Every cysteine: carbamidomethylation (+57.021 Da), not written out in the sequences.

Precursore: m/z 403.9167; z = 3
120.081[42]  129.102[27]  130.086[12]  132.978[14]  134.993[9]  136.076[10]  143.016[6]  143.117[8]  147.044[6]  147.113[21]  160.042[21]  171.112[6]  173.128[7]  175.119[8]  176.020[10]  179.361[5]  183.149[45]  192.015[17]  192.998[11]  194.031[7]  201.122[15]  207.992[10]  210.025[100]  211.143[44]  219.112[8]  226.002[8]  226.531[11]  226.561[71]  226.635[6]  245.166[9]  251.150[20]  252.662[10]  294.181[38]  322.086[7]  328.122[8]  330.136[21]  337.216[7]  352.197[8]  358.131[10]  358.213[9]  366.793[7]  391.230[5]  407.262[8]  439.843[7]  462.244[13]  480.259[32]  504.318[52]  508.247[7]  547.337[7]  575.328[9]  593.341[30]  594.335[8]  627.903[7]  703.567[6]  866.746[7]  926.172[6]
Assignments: 120.08 -> immonium F; 129.10 -> y(1)-H2O; 130.09 -> y(1)-NH3; 147.11 -> y(1); 251.15 -> b(2); 252.66 -> y(4) 2+; 294.18 -> y(2); 352.20 -> b(3); 358.21 -> int. PLF; 407.26 -> y(3); 462.24 -> b(4)-H2O; 480.26 -> b(4); 504.32 -> y(4); 575.33 -> b(5)-H2O; 593.34 -> b(5)
Possible identities:
* IHTQLIPLFK - 99%
Modified residues: none | Precursor mass error: +0.1 ppm | Source protein: 4-hydroxy-tetrahydrodipicolinate synthase (dapA, H9UAA9) | Location: 242-251 | Taxon: Fervidobacterium pennivorans | Precursor neutral mass: 1208.728 Da | Residues the ladder does not order: I1-H2

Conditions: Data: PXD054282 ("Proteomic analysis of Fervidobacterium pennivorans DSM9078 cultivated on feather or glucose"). Species: Fervidobacterium pennivorans DSM 9078. Conditions of this sample: strain: DSM 9078; genome: CP003260. Enzyme used for proteolysis: trypsin. Data acquired on Orbitrap Exploris 480.